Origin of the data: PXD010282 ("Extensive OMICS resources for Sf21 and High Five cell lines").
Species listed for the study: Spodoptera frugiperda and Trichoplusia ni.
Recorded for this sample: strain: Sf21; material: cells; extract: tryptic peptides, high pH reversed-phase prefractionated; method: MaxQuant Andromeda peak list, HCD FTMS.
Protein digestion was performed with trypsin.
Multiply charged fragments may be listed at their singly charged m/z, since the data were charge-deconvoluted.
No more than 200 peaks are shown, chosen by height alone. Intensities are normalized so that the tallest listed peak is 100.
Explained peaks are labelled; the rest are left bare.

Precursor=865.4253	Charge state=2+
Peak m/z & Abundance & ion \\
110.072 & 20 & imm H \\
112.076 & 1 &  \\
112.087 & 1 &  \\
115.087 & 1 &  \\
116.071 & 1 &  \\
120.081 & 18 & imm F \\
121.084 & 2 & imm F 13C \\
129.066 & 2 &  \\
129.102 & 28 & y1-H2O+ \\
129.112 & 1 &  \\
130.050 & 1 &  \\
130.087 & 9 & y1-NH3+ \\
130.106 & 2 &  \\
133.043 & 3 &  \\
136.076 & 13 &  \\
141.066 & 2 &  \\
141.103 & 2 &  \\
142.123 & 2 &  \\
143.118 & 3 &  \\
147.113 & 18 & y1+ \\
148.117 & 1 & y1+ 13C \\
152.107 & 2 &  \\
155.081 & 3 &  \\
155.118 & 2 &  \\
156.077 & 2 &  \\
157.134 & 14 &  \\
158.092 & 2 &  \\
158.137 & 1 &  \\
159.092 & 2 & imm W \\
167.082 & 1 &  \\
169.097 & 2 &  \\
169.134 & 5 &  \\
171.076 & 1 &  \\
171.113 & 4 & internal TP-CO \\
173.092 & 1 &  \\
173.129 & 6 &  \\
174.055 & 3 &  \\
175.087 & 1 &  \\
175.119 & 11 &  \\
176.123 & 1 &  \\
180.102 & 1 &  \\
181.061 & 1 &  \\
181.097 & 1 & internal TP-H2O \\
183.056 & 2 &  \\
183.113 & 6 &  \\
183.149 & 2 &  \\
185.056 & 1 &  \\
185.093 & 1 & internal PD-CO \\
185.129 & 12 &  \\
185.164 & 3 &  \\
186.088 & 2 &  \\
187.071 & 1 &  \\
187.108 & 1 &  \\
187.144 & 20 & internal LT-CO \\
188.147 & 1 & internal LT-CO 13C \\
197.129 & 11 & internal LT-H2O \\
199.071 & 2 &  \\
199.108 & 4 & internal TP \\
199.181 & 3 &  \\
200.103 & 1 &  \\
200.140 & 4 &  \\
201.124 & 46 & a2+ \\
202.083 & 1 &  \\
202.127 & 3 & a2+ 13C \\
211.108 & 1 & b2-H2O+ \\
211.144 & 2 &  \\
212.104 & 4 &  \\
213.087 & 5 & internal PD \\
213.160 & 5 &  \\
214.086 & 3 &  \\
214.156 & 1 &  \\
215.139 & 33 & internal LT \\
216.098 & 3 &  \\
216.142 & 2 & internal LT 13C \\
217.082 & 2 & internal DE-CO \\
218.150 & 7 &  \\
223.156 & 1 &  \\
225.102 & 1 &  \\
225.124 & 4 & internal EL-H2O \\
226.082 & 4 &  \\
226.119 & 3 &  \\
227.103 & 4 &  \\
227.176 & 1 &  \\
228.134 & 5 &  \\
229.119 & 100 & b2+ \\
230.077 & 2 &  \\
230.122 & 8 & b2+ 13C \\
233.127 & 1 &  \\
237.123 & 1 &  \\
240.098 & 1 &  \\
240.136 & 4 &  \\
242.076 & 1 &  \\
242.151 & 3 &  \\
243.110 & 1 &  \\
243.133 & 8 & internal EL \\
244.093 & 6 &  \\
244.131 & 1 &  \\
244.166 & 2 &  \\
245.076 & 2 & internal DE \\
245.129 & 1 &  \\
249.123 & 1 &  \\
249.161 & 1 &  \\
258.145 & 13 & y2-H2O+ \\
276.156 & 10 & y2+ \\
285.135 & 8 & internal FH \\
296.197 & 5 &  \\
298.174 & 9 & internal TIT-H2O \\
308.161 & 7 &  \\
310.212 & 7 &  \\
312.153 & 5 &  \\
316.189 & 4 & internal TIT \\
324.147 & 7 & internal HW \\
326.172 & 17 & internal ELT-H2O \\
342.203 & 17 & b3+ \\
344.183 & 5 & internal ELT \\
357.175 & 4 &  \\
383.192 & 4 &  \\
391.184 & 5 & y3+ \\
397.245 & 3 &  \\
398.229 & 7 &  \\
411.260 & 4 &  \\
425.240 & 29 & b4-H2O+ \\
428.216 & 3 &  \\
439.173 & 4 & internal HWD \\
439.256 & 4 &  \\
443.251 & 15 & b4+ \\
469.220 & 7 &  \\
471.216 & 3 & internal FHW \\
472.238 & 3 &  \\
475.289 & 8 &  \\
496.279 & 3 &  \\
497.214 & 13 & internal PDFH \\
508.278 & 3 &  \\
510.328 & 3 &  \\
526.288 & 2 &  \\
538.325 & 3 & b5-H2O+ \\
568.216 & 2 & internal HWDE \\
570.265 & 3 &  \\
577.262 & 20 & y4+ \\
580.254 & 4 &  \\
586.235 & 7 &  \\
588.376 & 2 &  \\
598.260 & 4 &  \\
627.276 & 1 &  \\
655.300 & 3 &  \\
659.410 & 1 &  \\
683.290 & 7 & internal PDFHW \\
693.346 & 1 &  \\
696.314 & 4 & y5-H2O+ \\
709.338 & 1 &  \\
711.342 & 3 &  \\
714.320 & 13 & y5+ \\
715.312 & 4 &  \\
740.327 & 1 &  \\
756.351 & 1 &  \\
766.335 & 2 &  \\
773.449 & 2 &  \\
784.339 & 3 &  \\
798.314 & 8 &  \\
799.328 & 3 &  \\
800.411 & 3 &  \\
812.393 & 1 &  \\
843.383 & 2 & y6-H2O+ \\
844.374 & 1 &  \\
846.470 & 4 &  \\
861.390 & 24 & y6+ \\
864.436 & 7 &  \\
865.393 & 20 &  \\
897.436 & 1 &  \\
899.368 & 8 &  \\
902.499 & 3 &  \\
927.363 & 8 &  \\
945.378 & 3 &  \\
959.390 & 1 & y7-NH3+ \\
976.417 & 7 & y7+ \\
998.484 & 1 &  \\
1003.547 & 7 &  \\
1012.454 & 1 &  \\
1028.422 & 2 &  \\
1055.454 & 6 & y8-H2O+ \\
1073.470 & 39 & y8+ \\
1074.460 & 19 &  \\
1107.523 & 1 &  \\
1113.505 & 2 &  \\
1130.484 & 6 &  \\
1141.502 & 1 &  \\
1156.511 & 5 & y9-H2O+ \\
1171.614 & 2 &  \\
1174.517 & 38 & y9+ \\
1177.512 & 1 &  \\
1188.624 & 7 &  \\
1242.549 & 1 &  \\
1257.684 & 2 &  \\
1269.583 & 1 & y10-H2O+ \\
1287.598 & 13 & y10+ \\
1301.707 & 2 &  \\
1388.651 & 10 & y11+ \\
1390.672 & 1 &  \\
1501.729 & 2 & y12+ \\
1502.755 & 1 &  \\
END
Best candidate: VELTITPDFHWDEK
Confidence: near certain, 99%
Modifications: none
Theoretical neutral mass: 1728.8359 Da
Precursor mass error: +0.1 ppm
Matched intensity: 61%
Bonds covered: 12 of 13
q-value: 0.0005
Observed mass: 1728.836 Da
Residues the ladder does not order: V1-E2